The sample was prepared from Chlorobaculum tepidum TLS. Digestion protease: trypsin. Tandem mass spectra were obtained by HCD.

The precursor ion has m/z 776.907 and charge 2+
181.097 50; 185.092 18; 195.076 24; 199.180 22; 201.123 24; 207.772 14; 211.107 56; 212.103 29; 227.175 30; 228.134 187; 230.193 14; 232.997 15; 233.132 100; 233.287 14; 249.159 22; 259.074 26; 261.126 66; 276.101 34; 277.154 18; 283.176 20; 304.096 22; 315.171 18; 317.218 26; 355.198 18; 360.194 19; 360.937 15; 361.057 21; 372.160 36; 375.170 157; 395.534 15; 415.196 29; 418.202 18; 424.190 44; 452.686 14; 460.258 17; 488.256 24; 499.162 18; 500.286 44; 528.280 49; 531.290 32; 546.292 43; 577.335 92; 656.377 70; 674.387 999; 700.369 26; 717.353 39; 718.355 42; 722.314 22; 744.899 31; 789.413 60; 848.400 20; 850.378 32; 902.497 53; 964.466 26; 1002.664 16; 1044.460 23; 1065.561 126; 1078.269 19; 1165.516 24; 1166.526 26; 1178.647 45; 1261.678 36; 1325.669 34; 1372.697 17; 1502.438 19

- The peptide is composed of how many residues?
  Length: 13 residues.

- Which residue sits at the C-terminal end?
  Lysine, K.

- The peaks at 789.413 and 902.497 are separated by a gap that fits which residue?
  The spacing of 113.084 matches leucine or isoleucine (L/I), whose residue mass is 113.084.

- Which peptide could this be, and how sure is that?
  VQM[+15.9949]IYIDPPYGIK (prob. 99%)

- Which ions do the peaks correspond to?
  317.218 -> y3 | 577.335 -> y5 | 674.387 -> y6 | 789.413 -> y7 | 902.497 -> y8 | 1065.561 -> y9 | 1178.647 -> y10 | 1325.669 -> y11 | 228.134 -> b2 | 375.170 -> b3 | 488.256 -> b4 | 1261.678 -> y11-CH4SO | 211.107 -> b2-NH3 | 460.258 -> a4 | 233.132 -> internal-M[+15.9949]I-CO | 249.159 -> internal-IY-CO | 261.126 -> internal-M[+15.9949]I | 276.101 -> internal-QM[+15.9949] | 277.154 -> internal-IY | 415.196 -> internal-PPYG | 424.190 -> internal-M[+15.9949]IY | 528.280 -> internal-PPYGI
Likely co-fragmented peptide: M[+15.9949]PSAVGYQPTLSTEMGELQDR, charge 3, m/z 776.03; its peaks: 418.202 -> y3 | 531.290 -> y4 | 717.353 -> y6 | 722.314 -> b7 | 850.378 -> b8 | 1165.516 -> y10